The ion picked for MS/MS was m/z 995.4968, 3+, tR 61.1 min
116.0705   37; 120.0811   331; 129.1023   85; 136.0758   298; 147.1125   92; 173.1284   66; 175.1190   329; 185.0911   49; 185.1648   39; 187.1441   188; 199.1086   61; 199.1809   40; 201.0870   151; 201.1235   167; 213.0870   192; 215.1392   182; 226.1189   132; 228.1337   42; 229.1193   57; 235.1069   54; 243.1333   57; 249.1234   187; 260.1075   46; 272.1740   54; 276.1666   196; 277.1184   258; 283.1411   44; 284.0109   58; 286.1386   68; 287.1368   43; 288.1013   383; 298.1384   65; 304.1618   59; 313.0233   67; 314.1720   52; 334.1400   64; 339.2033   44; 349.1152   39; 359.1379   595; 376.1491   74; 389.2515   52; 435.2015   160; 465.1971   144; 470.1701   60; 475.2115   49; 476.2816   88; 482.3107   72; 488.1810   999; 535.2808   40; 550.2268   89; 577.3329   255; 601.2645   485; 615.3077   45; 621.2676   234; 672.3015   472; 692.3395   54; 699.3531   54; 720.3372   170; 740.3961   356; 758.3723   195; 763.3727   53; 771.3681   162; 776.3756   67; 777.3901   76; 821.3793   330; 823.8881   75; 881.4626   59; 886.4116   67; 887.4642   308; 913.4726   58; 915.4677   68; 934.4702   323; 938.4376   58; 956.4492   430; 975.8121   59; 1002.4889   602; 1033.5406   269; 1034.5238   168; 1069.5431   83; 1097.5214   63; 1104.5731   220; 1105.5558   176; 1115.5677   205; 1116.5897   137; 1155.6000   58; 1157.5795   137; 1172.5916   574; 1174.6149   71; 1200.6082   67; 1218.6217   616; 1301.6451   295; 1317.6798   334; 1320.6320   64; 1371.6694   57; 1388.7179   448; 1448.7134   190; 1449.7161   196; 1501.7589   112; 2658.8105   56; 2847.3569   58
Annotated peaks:
mz,ion
175.1190,y1
304.1618,y2
435.2015,y3
550.2268,y4
621.2676,y5
720.3372,y6
821.3793,y7
934.4702,y8
1033.5406,y9
1104.5731,y10
1218.6217,y11
1317.6798,y12
1388.7179,y13
287.1368,y2-NH3
1200.6082,y11-H2O
1371.6694,y13-NH3
286.1386,int. VAD
314.1720,int. AEI
Rank 1: (carb)-KVVNSC(cam)HRQMAEIAVNAVLTVADMER (0.90); else K(carb)VVNSC(cam)HRQMAEIAVNAVLTVADMER (0.05)
Same sequence; the site is what is uncertain.
Molecular formula: C123H210N40O40S3; Mass error: -3.5 ppm; Cleavages seen: 13 of 25

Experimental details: Organism: Homo sapiens. Fragmented by HCD.